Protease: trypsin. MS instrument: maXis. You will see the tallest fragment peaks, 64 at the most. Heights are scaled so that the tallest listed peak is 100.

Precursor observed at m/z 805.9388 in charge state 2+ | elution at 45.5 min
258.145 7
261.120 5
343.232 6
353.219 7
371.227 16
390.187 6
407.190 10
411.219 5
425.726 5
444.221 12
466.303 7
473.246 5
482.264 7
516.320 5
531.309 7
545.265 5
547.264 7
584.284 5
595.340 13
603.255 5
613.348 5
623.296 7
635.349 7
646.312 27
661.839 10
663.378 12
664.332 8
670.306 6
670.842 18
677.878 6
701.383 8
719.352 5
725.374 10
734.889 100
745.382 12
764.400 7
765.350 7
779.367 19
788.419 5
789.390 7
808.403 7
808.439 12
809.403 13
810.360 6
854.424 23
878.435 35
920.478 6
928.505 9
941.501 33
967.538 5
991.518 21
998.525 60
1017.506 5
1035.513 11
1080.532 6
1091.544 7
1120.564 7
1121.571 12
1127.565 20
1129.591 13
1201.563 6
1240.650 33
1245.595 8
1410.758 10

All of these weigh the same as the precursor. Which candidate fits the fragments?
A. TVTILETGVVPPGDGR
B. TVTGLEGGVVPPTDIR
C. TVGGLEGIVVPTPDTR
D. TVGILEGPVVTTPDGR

D fits best. Per candidate, the matched b and y ions number 1 for A, 1 for B, 2 for C and 12 for D.

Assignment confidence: 99%
Peak annotations: {"y_10": 998.525, "y_12": 1240.650, "y_9": 941.501, "y_6": 646.312, "y_11": 1127.565, "b_4": 371.227, "b_6-18": 595.340, "y_7": 745.382, "y_4": 444.221, "y_14": 1410.758, "b_5-18": 466.303, "b_3": 258.145, "b_4-18": 353.219, "a_4": 343.232, "b_6": 613.348, "y_5": 545.265}